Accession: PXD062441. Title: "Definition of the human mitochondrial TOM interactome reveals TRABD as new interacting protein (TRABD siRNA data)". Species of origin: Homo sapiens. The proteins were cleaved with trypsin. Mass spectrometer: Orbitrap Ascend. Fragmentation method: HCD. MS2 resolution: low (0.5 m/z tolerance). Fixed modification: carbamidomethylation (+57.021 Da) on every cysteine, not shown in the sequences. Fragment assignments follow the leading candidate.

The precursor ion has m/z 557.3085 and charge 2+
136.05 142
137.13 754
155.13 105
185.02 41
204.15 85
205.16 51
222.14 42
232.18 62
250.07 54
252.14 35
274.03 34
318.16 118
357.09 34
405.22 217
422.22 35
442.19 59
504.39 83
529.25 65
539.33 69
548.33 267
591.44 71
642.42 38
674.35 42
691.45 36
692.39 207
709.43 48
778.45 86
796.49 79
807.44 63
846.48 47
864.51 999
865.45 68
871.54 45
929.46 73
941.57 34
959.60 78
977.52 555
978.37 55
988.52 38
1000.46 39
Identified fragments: 155.13: y1 +K(+8), 318.16: y2 +Y, 504.39: y4 +VS, 591.44: y5 +S, 692.39: y6 +T, 807.44: y7 +D, 864.51: y8 +G, 977.52: y9 +I, 422.22: b4, 709.43: b7 +TSV, 796.49: b8 +S, 137.13: y1-H2O, 674.35: y6-H2O, 846.48: y8-H2O, 232.18: b2-H2O, 691.45: b7-H2O, 778.45: b8-H2O, 941.57: b9-H2O, 222.14: a2, 405.22: y3 or b4-NH3, 548.33: precursor-H2O 2+, 136.05: immonium Y, 865.45: y8 isotope, 978.37: y9 isotope
Candidate peptides:
- K(+8)IGDTSVSYK(+8) | 99%
PTMs: a heavy SILAC label on K1 and a heavy SILAC label on K10 | Molecular formula: C36[13C]12H80N8[15N]4O17 | Monoisotopic mass: 1112.6048 Da | Error: -2.1 ppm | Cleavages seen: 9 of 9 | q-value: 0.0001 | Source protein: Lamin-B1 (LMNB1, P20700) | Protein positions: 474-483 | Observed mass: 1112.602 Da | Stretches of unproven order: none